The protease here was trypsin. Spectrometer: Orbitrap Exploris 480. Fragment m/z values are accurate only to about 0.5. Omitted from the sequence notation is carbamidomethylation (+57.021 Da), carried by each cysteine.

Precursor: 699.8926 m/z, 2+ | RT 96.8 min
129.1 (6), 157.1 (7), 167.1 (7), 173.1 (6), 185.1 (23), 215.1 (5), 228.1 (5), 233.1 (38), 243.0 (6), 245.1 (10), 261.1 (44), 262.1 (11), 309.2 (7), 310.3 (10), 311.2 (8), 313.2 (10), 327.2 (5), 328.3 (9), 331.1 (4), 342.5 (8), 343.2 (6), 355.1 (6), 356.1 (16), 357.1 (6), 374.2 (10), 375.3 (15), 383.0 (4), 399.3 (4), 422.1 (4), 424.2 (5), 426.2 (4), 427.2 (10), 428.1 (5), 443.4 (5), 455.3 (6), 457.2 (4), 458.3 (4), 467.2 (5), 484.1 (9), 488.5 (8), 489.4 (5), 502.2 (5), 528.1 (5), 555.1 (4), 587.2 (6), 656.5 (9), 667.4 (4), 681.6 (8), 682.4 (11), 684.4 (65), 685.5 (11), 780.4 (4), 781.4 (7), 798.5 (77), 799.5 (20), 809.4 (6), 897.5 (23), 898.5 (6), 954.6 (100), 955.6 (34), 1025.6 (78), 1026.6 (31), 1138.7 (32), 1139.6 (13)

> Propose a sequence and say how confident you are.
* EMLAGVNPVIISR	99%

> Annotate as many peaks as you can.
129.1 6 none
157.1 7 y1-H2O
167.1 7 none
173.1 6 none
185.1 23 none
215.1 5 none
228.1 5 none
233.1 38 a2
243.0 6 b2-H2O
245.1 10 y2-NH3
261.1 44 b2
262.1 11 y2
309.2 7 none
310.3 10 none
311.2 8 none
313.2 10 none
327.2 5 none
328.3 9 none
331.1 4 none
342.5 8 none
343.2 6 none
355.1 6 none
356.1 16 b3-H2O
357.1 6 none
374.2 10 b3
375.3 15 y3
383.0 4 none
399.3 4 none
422.1 4 none
424.2 5 none
426.2 4 none
427.2 10 b4-H2O
428.1 5 none
443.4 5 none
455.3 6 none
457.2 4 none
458.3 4 none
467.2 5 none
484.1 9 b5-H2O
488.5 8 none
489.4 5 none
502.2 5 b5
528.1 5 none
555.1 4 none
587.2 6 y5
656.5 9 none
667.4 4 y6-NH3
681.6 8 none
682.4 11 none
684.4 65 y6
685.5 11 y6 M+1
780.4 4 y7-H2O
781.4 7 y7-NH3
798.5 77 y7
799.5 20 y7 M+1
809.4 6 none
897.5 23 y8
898.5 6 y8 M+1
954.6 100 y9
955.6 34 y9 M+1
1025.6 78 y10
1026.6 31 y10 M+1
1138.7 32 y11
1139.6 13 y11 M+1

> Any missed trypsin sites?
It has none.

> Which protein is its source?
Linoleate 9S-lipoxygenase A (LOX1.1, P38415), residues 370 to 382; it is shared, with other genes numbering 1.